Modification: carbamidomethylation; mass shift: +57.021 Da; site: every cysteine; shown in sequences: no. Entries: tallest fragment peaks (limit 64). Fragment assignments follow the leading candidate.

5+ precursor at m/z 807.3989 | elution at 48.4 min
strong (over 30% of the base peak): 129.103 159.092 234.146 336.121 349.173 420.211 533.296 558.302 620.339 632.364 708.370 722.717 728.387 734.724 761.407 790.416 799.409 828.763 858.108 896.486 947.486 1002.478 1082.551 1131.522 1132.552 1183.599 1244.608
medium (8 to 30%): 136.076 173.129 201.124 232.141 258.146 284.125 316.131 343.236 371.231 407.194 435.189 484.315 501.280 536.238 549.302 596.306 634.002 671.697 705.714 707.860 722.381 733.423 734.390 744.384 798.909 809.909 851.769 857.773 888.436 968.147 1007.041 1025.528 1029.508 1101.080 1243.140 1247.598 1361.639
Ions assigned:
* 234.146 = y2
* 349.173 = y3
* 420.211 = y4
* 533.296 = y5
* 632.364 = y6
* 761.407 = y7
* 947.486 = y8
* 1247.598 = y11
* 1361.639 = y12
* 596.306 = b16^3
* 634.002 = b17^3
* 1007.041 = b18^2
* 671.697 = b18^3
* 1101.080 = b20^2
* 734.390 = b20^3
* 790.416 = b22^3
* 828.763 = b23^3
* 857.773 = b24^3
* 1029.508 = b29^3
* 129.103 = y1-H2O
* 258.146 = y5-H2O^2
* 744.384 = y7-NH3
* 284.125 = internal PAD
* 316.131 = internal WE
* 136.076 = Imm-Y
* 159.092 = Imm-W
* 734.724 = b20^3+i
* 858.108 = b24^3+i
ID: YTKPGHRPIAAINDDHIITSPADSTNDGQWEVLADSK, probable, 90%
PTMs: none; Chemical formula: C175H270N50O60; Precursor error: -0.8 ppm; Matched intensity: 48%; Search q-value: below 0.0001; Neutral mass: 4031.958 Da
Apparently also in the isolation window: TVGILENGSWGPTAGR/2 at m/z 807.92, with b2 201.124, y2 232.141, b4 371.231, b5 484.315, y5 501.280, y6 558.302, y9 888.436, y10 1002.478, y11 1131.522, y12 1244.608

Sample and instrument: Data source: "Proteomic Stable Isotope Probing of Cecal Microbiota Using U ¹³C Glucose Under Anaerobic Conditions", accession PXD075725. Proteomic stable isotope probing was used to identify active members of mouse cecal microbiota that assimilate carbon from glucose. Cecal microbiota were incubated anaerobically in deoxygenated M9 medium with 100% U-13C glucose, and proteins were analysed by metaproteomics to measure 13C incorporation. Experimental condition: organism: mouse cecal microbiota; treatment: 100% U-13C glucose labelling; medium: deoxygenated M9 medium with 0.3 g/L sodium thioglycolate; setting: anaerobic incubation. The sample was digested using trypsin. MS instrument: Orbitrap Fusion Lumos | fragmentation: HCD.